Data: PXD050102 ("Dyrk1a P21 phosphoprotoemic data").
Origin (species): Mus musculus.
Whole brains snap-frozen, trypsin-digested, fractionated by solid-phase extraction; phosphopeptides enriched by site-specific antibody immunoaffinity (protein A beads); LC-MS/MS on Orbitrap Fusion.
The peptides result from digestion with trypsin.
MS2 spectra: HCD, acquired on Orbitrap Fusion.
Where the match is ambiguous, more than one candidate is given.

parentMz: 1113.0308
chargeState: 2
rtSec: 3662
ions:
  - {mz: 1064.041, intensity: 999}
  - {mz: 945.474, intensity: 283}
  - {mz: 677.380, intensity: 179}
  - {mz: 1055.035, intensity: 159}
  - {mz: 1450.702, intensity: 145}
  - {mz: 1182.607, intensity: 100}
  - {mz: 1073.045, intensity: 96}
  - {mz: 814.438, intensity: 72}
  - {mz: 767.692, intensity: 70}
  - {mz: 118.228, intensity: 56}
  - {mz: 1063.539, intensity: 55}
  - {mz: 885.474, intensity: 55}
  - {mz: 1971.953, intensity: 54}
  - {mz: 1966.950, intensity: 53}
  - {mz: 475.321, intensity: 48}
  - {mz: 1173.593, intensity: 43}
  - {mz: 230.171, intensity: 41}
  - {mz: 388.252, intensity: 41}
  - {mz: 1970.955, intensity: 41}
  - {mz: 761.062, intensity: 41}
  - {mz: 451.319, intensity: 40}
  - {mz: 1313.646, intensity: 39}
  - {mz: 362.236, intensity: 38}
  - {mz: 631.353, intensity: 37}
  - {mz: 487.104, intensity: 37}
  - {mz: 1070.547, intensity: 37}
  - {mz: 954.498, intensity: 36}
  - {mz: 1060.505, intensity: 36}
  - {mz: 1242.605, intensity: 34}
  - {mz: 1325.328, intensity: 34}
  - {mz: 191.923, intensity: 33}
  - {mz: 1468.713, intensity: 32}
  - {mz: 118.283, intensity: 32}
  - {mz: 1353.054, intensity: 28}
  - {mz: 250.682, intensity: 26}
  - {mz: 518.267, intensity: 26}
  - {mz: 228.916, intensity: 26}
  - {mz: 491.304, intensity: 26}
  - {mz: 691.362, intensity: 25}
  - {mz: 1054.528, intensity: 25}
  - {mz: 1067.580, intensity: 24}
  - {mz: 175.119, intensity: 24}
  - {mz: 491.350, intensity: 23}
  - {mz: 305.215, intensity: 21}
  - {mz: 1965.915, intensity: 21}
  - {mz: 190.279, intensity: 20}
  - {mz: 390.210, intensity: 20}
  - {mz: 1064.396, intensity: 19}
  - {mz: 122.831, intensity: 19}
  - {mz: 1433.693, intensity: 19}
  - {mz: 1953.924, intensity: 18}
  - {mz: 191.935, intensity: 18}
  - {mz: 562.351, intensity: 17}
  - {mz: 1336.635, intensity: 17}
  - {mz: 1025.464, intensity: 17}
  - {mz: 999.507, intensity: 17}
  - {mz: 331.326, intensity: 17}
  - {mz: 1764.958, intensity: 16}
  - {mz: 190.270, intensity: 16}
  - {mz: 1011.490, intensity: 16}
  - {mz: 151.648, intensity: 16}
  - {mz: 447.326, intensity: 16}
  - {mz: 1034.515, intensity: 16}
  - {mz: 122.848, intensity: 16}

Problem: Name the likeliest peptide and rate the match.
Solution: (tmtpro)-GLSDHAS(ph)LDGQELGAQSR, 99%

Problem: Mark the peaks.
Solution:
y(1)	175.12
cleaved tag	305.22
b(1)	362.24
y(3)	390.21
a(2)	447.33
b(2)	475.32
y(5)	518.27
b(3)	562.35
y(6)	631.35
b(4)	677.38
b(5)	814.44
b(6)	885.47
y(9)	945.47
b(7)-H3PO4	954.50
y(10)	1060.51
p-H3PO4++	1064.04
b(8)-H3PO4	1067.58
y(11)	1173.59
b(9)-H3PO4	1182.61
y(12)-H3PO4	1242.61
y(13)-H3PO4	1313.65
y(14)-H3PO4	1450.70

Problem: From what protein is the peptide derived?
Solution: SH3 domain-binding protein 5-like (Sh3bp5l, Q99LH9), residues 355 to 372; number of other genes with the same peptide: 1.

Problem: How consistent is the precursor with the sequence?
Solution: With a calculated m/z of 1113.0296, the error comes to +1.1 ppm.

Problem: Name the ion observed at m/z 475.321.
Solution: Identity of m/z 475.321: b(2) - the first 2 residues (GL), charge 1+.

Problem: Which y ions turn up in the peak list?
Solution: y1, y3, y5, y6, y9, y10 and y11.